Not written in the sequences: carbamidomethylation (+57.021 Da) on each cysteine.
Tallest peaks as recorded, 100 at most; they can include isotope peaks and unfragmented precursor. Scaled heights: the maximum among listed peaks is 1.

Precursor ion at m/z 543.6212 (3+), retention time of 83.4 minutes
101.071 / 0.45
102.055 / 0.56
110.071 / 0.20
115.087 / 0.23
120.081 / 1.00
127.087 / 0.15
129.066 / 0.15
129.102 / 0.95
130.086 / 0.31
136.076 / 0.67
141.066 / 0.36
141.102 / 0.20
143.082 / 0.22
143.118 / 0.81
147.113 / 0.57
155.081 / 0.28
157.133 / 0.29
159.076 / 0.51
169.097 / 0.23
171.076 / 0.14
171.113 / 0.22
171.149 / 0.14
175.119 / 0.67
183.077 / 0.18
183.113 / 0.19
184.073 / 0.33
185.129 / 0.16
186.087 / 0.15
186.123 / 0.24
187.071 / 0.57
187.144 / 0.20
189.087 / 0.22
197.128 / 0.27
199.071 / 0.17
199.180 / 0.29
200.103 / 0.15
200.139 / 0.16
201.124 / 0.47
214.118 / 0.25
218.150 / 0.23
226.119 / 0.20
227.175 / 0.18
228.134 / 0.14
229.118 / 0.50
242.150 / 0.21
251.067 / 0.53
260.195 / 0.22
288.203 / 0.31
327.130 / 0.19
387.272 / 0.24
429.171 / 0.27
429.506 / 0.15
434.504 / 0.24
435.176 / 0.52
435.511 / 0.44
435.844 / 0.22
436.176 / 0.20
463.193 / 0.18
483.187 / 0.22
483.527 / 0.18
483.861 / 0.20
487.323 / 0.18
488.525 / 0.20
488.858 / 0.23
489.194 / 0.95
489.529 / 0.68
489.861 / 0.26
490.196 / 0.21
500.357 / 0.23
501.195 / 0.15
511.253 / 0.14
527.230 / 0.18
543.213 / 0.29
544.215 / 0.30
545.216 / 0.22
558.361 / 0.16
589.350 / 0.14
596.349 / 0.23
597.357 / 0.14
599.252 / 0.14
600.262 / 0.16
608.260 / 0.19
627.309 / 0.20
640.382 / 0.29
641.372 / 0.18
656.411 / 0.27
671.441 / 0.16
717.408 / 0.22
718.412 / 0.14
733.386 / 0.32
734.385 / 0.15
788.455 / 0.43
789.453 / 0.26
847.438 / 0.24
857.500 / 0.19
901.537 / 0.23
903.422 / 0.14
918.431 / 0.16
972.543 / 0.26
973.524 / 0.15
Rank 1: GEEANVQIAQESLLK (near certain, 99%)
Calculated monoisotopic mass: 1627.8417 Da
Matched intensity: 22%
Bonds covered: 10 of 14
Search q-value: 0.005
Source protein: Fructose-bisphosphate aldolase (D9Q98_002570, A0A9D4TTS5)
Protein positions: 331-345
Organism: Chlorella vulgaris
Precursor neutral mass: 1627.842 Da
Peak annotations: Q immonium = 101.07, E immonium = 102.06, y1-H2O = 129.10, y1-NH3 = 130.09, y1 = 147.11, a2 = 159.08, b2 = 187.07, y3²⁺ = 187.14, y2 = 260.20, b5-H2O = 483.19, b5 = 501.20, y5 = 589.35, b6 = 600.26, y6 = 717.41, y6 iso1 = 718.41, y7 = 788.46, y7 iso1 = 789.45, y8 = 901.54

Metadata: The sample was sourced from Chlorella vulgaris. Recorded for this sample: material: whole cells; treatment: spark discharge; extract: pellet; time: directly processed. Enzymatic digestion was performed using trypsin. Instrument used: Q Exactive. Fragmentation used: HCD.